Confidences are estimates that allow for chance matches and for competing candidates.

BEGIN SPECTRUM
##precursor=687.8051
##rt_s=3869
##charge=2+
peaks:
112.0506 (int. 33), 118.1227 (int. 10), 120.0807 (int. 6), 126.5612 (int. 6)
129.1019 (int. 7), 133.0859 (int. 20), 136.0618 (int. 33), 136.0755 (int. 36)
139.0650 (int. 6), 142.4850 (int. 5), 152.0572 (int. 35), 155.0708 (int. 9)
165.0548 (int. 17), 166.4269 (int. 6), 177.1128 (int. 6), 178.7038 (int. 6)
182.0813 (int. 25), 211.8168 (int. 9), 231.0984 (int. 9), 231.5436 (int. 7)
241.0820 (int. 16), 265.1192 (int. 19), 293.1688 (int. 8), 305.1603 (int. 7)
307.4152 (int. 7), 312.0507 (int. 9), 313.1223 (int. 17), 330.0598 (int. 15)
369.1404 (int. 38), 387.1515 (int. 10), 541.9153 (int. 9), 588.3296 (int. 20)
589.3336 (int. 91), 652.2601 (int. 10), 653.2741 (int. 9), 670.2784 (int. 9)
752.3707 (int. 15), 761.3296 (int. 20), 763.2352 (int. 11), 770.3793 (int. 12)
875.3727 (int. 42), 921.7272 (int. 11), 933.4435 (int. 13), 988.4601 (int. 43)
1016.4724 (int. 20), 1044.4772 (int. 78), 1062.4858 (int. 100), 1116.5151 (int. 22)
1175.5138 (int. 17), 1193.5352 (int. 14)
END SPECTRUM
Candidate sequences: {"EEQLNRYEMY": "99%"}
Modified residues: none
Formula: C59H87N15O21S
Precursor mass error: +2.5 ppm
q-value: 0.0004
Protein match: Transcription initiation factor TFIID subunit 11 (TAF11, Q15544)
Protein positions: 115-124
Measured neutral mass: 1373.596 Da
Explained peaks: 136.0755 [imm Y], 182.0813 [y1+], 231.0984 [a2+], 241.0820 [b2-H2O+], 313.1223 [y2+], 369.1404 [b3-H2O+], 387.1515 [b3+], 752.3707 [b6-H2O+], 761.3296 [y5+], 770.3793 [b6+], 875.3727 [y6+], 933.4435 [b7+], 988.4601 [y7+], 1044.4772 [b8-H2O+], 1062.4858 [b8+], 1116.5151 [y8+], 1175.5138 [b9-H2O+], 1193.5352 [b9+]

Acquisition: The sample comes from Homo sapiens. Conditions of this sample: material: primary tumor tissue (rectum); clinical group: rectum adenocarcinoma; extract: HLA class I peptides (W6/32 immunoprecipitation). Keep in mind that nobody digested this sample with a protease before measuring it. The instrument was Orbitrap Ascend.